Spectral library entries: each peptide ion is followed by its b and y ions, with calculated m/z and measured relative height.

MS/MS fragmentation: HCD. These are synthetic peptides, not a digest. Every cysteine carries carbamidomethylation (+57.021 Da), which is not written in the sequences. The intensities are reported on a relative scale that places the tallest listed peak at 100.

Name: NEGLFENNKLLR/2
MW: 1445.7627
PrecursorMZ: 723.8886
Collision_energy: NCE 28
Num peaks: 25
175.12 22 y_1
244.09 57 b_2
288.20 14 y_2
301.11 73 b_3
401.29 16 y_3
414.20 28 b_4
443.76 2 y_7++
517.29 20 y_8++
529.38 5 y_4
561.27 5 b_5
573.84 15 y_9++
602.35 93 y_10++
643.42 9 y_5
666.87 29 y_11++
690.31 3 b_6
757.47 33 y_6
804.35 1 b_7
886.51 53 y_7
918.40 1 b_8
1033.58 100 y_8
1046.49 2 b_9
1146.66 14 y_9
1159.57 4 b_10
1203.68 42 y_10
1272.66 7 b_11

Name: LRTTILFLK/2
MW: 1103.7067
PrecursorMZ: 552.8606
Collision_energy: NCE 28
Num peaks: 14
147.11 45 y_1
260.20 32 y_2
270.19 2 b_2
349.73 6 b_6++
407.27 14 y_3
423.27 6 b_7++
472.29 1 b_4
479.81 2 b_8++
520.35 4 y_4
585.37 12 b_5
698.46 51 b_6
835.53 8 y_7
845.52 100 b_7
958.61 65 b_8

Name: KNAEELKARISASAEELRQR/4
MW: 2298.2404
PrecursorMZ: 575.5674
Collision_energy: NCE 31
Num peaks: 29
175.12 6 y_1
243.15 2 b_2
286.68 15 y_4++
303.18 1 y_2
314.18 1 b_3
351.21 5 y_5++
494.76 1 y_8++
496.27 2 y_13+++
520.80 1 b_9++
530.28 1 y_9++
533.62 1 b_15+++
538.97 2 y_14+++
573.80 2 y_10++
576.67 13 y_15+++
577.34 4 b_10++
614.33 1 b_17+++
619.68 12 y_16+++
630.34 3 y_11++
662.70 16 y_17+++
666.36 1 b_18+++
685.35 1 b_6
686.37 48 y_18+++
699.89 1 b_13++
724.39 100 y_19+++
735.41 2 b_14++
743.91 1 y_13++
799.93 2 b_15++
807.96 1 y_14++
864.45 3 b_16++

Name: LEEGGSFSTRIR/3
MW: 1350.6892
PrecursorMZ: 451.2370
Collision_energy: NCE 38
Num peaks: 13
175.12 94 y_1
243.13 31 b_2
288.20 13 y_2
316.70 10 y_5++
390.23 16 y_6++
433.75 13 y_7++
462.26 19 y_8++
490.77 81 y_9++
555.29 100 y_10++
619.81 51 y_11++
632.38 7 y_5
866.48 7 y_7
980.53 8 y_9

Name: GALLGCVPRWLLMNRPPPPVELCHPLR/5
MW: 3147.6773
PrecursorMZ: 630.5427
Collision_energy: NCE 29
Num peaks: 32
129.07 15 b_2
175.12 9 y_1
242.15 100 b_3
261.66 14 y_4++
288.20 3 y_2
341.68 12 y_5++
355.23 13 b_4
385.26 48 y_3
398.22 22 y_6++
412.26 3 b_5
462.74 9 y_7++
522.31 33 y_4
561.30 3 y_14+++
609.33 9 y_10++
612.34 7 b_16+++
612.34 7 b_11++
642.68 2 y_16+++
657.85 4 y_11++
680.37 2 y_17+++
682.35 36 y_5
706.38 15 y_12++
734.40 4 b_13++
795.43 20 y_6
826.78 8 y_20+++
841.45 3 y_14++
859.81 4 y_21+++
906.97 3 y_15++
924.47 18 y_7
932.16 16 y_23+++
969.85 3 y_24+++
1023.54 4 y_8
1120.59 6 y_9

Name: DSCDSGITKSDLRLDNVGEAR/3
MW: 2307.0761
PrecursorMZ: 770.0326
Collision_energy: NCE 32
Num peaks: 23
175.12 9 y_1
203.07 7 b_2
246.16 29 y_2
363.10 8 b_3
432.22 5 y_4
478.12 4 b_4
531.29 3 y_5
571.82 100 y_10++
622.18 3 b_6
629.33 5 y_11++
645.33 15 y_6
672.85 16 y_12++
736.89 21 y_13++
760.36 4 y_7
787.42 37 y_14++
843.96 8 y_15++
872.47 21 y_16++
915.99 31 y_17++
973.50 26 y_18++
1051.44 3 b_10
1053.52 5 y_19++
1142.63 4 y_10
1166.46 14 b_11

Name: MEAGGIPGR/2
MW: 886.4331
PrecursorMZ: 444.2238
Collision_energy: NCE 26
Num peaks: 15
175.12 2 y_1
232.14 1 y_2
261.09 41 b_2
314.18 1 y_7++
329.19 24 y_3
332.13 8 b_3
378.70 1 y_8++
389.15 1 b_4
442.28 3 y_4
446.17 1 b_5
499.30 8 y_5
556.32 33 y_6
559.25 1 b_6
627.36 100 y_7
756.40 18 y_8

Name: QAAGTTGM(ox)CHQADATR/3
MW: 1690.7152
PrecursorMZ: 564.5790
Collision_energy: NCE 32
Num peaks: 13
175.12 16 y_1
200.10 27 b_2
347.20 30 y_3
462.23 21 y_4
533.27 39 y_5
553.23 79 y_9++
581.74 76 y_10++
632.26 86 y_11++
661.33 33 y_6
682.79 33 y_12++
711.30 79 y_13++
746.82 100 y_14++
782.34 16 y_15++

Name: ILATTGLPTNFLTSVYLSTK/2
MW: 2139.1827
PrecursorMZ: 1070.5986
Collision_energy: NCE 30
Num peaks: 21
147.11 4 y_1
227.18 12 b_2
298.21 6 b_3
335.19 6 y_3
448.28 4 y_4
500.31 2 b_5
557.33 19 b_6
611.34 10 y_5
670.41 4 b_7
735.90 7 y_13++
792.44 2 y_14++
797.44 6 y_7
898.49 8 y_8
1011.57 6 y_9
1158.64 6 y_10
1272.68 5 y_11
1373.73 3 y_12
1470.78 100 y_13
1583.87 5 y_14
1640.89 11 y_15
1741.94 4 y_16